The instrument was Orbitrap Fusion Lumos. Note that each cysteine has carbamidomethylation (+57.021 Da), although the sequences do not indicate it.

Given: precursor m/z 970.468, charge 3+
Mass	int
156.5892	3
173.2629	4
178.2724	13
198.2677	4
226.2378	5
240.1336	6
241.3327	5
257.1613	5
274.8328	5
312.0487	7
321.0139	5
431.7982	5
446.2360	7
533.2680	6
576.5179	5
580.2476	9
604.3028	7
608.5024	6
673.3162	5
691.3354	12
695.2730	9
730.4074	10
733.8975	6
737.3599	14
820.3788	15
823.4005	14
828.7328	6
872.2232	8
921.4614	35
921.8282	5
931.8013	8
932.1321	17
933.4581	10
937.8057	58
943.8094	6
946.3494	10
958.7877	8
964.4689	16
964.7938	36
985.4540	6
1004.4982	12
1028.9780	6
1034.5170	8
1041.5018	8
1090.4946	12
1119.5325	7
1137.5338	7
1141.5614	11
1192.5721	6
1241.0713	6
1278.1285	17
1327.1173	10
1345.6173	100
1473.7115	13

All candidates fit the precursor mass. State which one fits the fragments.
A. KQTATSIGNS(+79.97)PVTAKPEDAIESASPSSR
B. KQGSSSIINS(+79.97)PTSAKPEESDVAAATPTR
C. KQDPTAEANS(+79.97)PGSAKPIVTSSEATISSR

(A)

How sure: confident
Annotated peaks: 240.1336 -> b2-NH3 | 257.1613 -> b2 | 446.2360 -> y4 | 533.2680 -> y5 | 604.3028 -> y6 | 673.3162 -> y13++ | 691.3354 -> y7 | 730.4074 -> b7 | 733.8975 -> b15-H3PO4++ | 737.3599 -> y14++ | 820.3788 -> y8 | 823.4005 -> y16++ | 921.4614 -> y18++ | 933.4581 -> y9 | 937.8057 -> precursor-H3PO4+++ | 964.4689 -> precursor-H2O+++ | 964.7938 -> precursor-NH3+++ | 1004.4982 -> y10 | 1041.5018 -> y21-H3PO4++ | 1090.4946 -> y21++ | 1119.5325 -> y11 | 1141.5614 -> y23-H3PO4++ | 1241.0713 -> y24++ | 1278.1285 -> y26-H3PO4++ | 1327.1173 -> y26++ | 1345.6173 -> y13 | 1473.7115 -> y14